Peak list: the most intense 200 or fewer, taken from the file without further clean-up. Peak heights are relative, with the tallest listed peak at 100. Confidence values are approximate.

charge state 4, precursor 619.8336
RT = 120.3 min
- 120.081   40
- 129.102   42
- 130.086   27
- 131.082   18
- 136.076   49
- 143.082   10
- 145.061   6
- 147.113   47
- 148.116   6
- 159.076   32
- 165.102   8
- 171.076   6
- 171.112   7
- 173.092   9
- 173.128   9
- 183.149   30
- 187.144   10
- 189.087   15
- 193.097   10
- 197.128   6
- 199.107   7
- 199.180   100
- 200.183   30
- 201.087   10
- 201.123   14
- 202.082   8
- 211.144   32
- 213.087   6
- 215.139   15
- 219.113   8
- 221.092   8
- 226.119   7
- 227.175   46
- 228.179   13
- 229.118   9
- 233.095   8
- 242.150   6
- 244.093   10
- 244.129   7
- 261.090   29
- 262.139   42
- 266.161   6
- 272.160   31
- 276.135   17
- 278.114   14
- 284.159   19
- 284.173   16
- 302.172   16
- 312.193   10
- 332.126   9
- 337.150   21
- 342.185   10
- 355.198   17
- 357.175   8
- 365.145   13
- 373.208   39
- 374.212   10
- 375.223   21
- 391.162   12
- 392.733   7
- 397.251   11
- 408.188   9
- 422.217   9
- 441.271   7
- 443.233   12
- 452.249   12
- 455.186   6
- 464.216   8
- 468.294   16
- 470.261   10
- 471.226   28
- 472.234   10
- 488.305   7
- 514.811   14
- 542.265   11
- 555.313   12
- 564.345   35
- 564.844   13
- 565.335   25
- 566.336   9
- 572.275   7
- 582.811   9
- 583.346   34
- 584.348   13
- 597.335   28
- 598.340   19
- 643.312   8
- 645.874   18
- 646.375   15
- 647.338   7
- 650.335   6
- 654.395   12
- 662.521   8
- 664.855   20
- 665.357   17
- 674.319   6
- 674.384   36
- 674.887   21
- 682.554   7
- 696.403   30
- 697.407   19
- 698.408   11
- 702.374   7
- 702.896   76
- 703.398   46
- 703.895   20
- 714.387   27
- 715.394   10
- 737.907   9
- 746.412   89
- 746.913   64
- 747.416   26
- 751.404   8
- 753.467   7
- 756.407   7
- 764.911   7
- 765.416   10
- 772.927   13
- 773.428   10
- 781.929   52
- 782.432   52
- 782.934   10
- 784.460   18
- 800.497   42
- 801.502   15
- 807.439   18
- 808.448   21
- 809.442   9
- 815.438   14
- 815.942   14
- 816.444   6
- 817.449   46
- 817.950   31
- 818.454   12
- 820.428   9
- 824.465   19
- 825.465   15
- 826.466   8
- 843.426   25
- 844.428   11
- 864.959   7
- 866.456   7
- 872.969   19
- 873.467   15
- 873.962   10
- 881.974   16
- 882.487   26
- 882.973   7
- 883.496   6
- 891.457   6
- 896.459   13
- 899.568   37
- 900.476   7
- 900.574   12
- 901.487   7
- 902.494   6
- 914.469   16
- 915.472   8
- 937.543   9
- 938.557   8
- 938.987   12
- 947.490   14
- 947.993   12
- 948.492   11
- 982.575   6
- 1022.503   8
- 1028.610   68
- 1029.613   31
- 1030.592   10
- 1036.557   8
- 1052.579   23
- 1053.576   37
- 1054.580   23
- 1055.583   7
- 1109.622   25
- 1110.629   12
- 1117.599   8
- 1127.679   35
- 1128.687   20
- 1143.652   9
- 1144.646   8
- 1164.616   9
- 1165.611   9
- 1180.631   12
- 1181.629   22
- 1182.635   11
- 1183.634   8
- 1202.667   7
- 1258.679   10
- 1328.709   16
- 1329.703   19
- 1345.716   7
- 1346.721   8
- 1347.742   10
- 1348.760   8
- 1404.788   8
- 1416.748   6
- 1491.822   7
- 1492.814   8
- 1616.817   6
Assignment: TGLTPLMEAASGGYVEVGRVLLDK, probability 0.99
PTMs: none
Chemical formula: C109H182N28O35S
Precursor error: +0.4 ppm
Bonds covered: 20 of 23
Source protein: Ankyrin repeat domain-containing protein 17 isoform X1 (LOC113496677, A0A7E5VUF2)
Protein positions: 1459-1482
Protein's organism: Trichoplusia ni
Residues the ladder does not order: T1-G2, G18-V20
Peak assignments: 147.113 = y1, 262.139 = y2, 375.223 = y3, 488.305 = y4, 800.497 = y7, 899.568 = y8, 1028.610 = y9, 514.811 = y9^2+, 1127.679 = y10, 564.345 = y10^2+, 645.874 = y11^2+, 674.384 = y12^2+, 1404.788 = y13, 702.896 = y13^2+, 1491.822 = y14, 746.412 = y14^2+, 781.929 = y15^2+, 817.449 = y16^2+, 881.974 = y17^2+, 947.490 = y18^2+, 159.076 = b2, 272.160 = b3, 373.208 = b4, 470.261 = b5, 583.346 = b6, 714.387 = b7, 843.426 = b8, 914.469 = b9, 129.102 = y1-H2O, 130.086 = y1-NH3, 244.129 = y2-H2O, 772.927 = y15-H2O^2+, 808.448 = y16-H2O^2+, 872.969 = y17-H2O^2+, 355.198 = b4-H2O, 452.249 = b5-H2O, 565.335 = b6-H2O, 896.459 = b9-H2O, 131.082 = a2, 815.438 = a8, 143.082 = internal-AA, 145.061 = internal-SG, 171.112 = internal-GL, 173.092 = internal-EA-CO, 183.149 = internal-PL-CO, 187.144 = internal-LT-CO, 193.097 = internal-GY-CO, 197.128 = internal-LT-H2O, 199.107 = internal-TP, 199.180 = internal-LL-CO, 201.087 = internal-EA, 201.123 = internal-VE-CO, 202.082 = internal-SGG, 211.144 = internal-PL, 215.139 = internal-LT, 221.092 = internal-GY, 227.175 = internal-LL, 229.118 = internal-VE, 233.095 = internal-ME-CO, 261.090 = internal-ME, 278.114 = internal-GGY, 312.193 = internal-LTP, 332.126 = internal-MEA, 342.185 = internal-PLM, 365.145 = internal-SGGY, 441.271 = internal-VLLD, 443.233 = internal-TPLM, 471.226 = internal-PLME, 542.265 = internal-PLMEA, 136.076 = immonium Y, 148.116 = y1 iso1, 200.183 = internal-LL-CO iso1, 228.179 = internal-LL iso1, 374.212 = b4 iso1, 472.234 = internal-PLME iso1, 564.844 = y10^2+ iso1, 566.336 = b6-H2O iso1, 584.348 = b6 iso1, 646.375 = y11^2+ iso1, 674.887 = y12^2+ iso1, 703.398 = y13^2+ iso1, 703.895 = y13^2+ iso2, 715.394 = b7 iso1, 746.913 = y14^2+ iso1, 747.416 = y14^2+ iso2, 773.428 = y15-H2O^2+ iso1, 782.432 = y15^2+ iso1, 782.934 = y15^2+ iso2, 801.502 = y7 iso1, 816.444 = a8 iso1, 817.950 = y16^2+ iso1, 818.454 = y16^2+ iso2, 844.428 = b8 iso1, 873.467 = y17-H2O^2+ iso1, 873.962 = y17-H2O^2+ iso2, 900.574 = y8 iso1, 915.472 = b9 iso1, 947.993 = y18^2+ iso1, 948.492 = y18^2+ iso2, 1029.613 = y9 iso1, 1128.687 = y10 iso1, 1492.814 = y14 iso1

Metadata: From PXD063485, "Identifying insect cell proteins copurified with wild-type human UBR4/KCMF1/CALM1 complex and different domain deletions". In terms of species, the sample is from Trichoplusia ni. Conditions of this sample: strain: High Five cells; material: purified recombinant human UBR4/KCMF1/CALM1 complex with copurified insect proteins; extract: HisTrap affinity and size-exclusion purification. Peptides were generated by digestion with trypsin. Instrument and fragmentation method: Orbitrap Exploris 480, HCD.